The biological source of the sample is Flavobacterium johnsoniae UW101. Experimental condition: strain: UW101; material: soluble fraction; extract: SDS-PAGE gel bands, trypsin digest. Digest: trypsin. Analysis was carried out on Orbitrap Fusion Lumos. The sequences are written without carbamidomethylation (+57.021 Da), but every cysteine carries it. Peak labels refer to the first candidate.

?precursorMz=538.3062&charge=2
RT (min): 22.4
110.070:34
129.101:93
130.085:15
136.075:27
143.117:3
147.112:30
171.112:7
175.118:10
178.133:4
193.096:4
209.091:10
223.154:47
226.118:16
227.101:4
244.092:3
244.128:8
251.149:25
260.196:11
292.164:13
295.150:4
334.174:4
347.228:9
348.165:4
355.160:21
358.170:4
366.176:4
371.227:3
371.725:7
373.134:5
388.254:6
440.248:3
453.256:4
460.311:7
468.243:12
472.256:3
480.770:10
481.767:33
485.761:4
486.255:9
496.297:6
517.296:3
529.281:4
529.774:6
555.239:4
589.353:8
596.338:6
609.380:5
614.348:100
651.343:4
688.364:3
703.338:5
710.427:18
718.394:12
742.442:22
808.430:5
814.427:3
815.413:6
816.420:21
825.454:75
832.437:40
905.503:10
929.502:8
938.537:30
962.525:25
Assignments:
* 129.101 = y1-H2O
* 130.085 = y1-NH3
* 136.075 = imm Y
* 143.117 = a2
* 147.112 = y1
* 171.112 = b2
* 260.196 = y2
* 334.174 = b3
* 355.160 = int PEQ
* 371.227 = y3-NH3
* 371.725 = y6++
* 388.254 = y3
* 453.256 = y7++
* 468.243 = int PEQI
* 481.767 = y8++
* 517.296 = y4
* 596.338 = y5-H2O
* 614.348 = y5
* 688.364 = b6
* 742.442 = y6
* 816.420 = b7
* 905.503 = y7
* 929.502 = b8
* 962.525 = y8
Leading candidate: IGYKPEQIK
Chance of being right: 99%
Not ruled out: none found
Mods: none | Monoisotopic mass: 1074.6073 Da | Bonds covered: 8 of 8 | Protein: GldB (gldB, A5FJ02) | Taxon: Flavobacterium johnsoniae | Precursor neutral mass: 1074.598 Da | Residues whose order the peaks leave open: none
Probable second peptide in the scan: DKNEELSIK, 2+, precursor 538.28. Ions: b2 244.128, y3 347.228, b3 358.170, y4 460.311, y5 589.353, y6 718.394, y7 832.437